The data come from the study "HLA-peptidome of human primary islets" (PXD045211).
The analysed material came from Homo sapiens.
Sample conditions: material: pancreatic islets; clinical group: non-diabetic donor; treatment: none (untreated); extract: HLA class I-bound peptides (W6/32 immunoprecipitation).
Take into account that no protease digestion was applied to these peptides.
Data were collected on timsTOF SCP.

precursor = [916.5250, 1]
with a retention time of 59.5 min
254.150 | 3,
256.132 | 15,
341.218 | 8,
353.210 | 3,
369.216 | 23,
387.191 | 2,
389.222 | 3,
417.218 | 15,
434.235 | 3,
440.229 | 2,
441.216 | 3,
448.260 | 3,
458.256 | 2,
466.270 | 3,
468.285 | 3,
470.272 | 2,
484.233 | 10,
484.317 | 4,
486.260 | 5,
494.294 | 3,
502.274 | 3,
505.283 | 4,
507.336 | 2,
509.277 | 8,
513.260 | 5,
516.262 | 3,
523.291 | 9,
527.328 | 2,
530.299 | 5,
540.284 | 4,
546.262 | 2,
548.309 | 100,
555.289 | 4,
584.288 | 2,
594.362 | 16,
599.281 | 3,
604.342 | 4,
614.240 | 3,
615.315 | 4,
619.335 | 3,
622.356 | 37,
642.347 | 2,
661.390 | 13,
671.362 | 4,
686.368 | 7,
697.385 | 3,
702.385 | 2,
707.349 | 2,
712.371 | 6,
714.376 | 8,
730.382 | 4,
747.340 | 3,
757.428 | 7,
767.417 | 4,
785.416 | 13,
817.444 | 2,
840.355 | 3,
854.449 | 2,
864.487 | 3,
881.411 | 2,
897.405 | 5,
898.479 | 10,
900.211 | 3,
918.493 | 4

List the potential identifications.
SPALPGVYL
ID confidence: 99%

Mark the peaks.
ion	m/z
int PGV	254.150
b3	256.132
a4	341.218
b4	369.216
int PGVY	417.218
b5-H2O	448.260
b5	466.270
b6-H2O	505.283
b6	523.291
y5	548.309
a7	594.362
b7-H2O	604.342
b7	622.356
y6	661.390
a8	757.428
b8-H2O	767.417
b8	785.416